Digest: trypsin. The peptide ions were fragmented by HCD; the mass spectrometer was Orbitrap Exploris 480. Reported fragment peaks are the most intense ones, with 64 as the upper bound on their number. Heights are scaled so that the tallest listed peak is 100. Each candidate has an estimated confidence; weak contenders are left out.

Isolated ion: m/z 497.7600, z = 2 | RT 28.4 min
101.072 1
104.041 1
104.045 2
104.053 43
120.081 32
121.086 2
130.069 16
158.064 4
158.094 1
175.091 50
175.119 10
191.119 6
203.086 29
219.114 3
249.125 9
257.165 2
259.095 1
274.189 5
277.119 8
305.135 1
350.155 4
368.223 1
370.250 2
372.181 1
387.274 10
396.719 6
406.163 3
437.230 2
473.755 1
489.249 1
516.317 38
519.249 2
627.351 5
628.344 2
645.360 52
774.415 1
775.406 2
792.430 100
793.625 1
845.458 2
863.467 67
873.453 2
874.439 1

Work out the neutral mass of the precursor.
(m/z − 1.00728) × 2 = 993.505 Da.

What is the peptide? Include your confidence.
MAFEELVR (0.99)

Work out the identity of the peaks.
792.430 y6 | 863.467 y7 | 645.360 y5 | 175.091 a2 | 104.053 imm M | 516.317 y4 | 120.081 imm F | 203.086 b2 | 175.119 y1 | 387.274 y3 | 249.125 internal FE-CO | 277.119 internal FE | 191.119 internal AF-CO | 396.719 y6++ | 627.351 y5-H2O | 274.189 y2 | 350.155 b3 | 406.163 internal FEE | 219.114 internal AF | 519.249 internal FEEL | 257.165 y2-NH3 | 370.250 y3-NH3 | 845.458 y7-H2O | 121.086 imm F iso1 | 775.406 y6-NH3 | 372.181 internal EEL | 489.249 precursor-NH3++ | 158.094 y1-NH3 | 259.095 internal EE | 774.415 y6-H2O

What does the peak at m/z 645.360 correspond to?
The peak at m/z 645.360 is y5: the last 5 residues (EELVR), charge 1+.

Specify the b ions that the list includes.
b2 and b3.

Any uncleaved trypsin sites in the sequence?
None were missed.